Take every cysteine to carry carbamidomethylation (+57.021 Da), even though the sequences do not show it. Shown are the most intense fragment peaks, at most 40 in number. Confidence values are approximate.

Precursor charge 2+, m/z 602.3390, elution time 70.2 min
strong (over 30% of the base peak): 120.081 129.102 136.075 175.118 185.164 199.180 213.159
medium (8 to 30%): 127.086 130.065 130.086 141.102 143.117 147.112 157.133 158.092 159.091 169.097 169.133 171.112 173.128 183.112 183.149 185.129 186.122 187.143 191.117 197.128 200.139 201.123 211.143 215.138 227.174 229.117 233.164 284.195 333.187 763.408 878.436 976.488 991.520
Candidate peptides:
1) LVLDASFSPVR, probability 90%
PTMs: none; Molecular formula: C55H90N14O16; Monoisotopic mass: 1202.6659 Da; Explained intensity: 38%; Backbone bonds with an ion: 4 of 10; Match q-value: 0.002; Measured neutral mass: 1202.663 Da; Residues the ladder does not order: L1-V2, A5-V10
Annotation:
* 120.081 = F immonium
* 158.092 = y1-NH3+
* 175.118 = y1+
* 185.164 = a2+
* 213.159 = b2+
* 763.408 = y7+
* 878.436 = y8+
* 991.520 = y9+

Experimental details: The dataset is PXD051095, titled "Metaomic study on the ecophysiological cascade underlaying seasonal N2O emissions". Recorded for this sample: organism: wastewater treatment plant microbial community; extract: total protein, tryptic peptides. The protease here was trypsin. Instrument used: Q Exactive Plus. Fragmentation used: HCD.